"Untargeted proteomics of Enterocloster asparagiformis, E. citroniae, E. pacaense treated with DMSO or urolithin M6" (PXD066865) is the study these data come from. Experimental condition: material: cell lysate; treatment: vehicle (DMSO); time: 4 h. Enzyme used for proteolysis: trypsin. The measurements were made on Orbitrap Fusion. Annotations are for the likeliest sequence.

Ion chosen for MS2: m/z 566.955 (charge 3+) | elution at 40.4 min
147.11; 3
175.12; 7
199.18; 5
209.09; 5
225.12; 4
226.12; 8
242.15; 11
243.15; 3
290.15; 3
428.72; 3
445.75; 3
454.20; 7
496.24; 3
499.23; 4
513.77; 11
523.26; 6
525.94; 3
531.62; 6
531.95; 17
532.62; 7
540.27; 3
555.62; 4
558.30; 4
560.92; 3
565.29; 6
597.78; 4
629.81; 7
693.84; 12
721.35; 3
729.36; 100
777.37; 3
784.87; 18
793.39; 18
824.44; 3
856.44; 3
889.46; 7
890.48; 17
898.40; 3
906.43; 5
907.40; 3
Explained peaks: 175.12 is y1 | 290.15 is y2 | 565.29 is y9++ | 629.81 is y10++ | 693.84 is y11++ | 729.36 is y12++ | 793.39 is y13++ | 242.15 is b2 | 784.87 is y13-NH3++ | 225.12 is b2-NH3
Proposed peptide: IQAQENRIQAQEDR [99%]
Chemical formula: C68H115N25O26
Calculated monoisotopic mass: 1697.8445 Da
Share of listed intensity explained: 54%
From protein: Chromosome segregation ATPase (ABID13_003293, A0ABV2G0L0)
Organism: Enterocloster citroniae
Precursor neutral mass: 1697.843 Da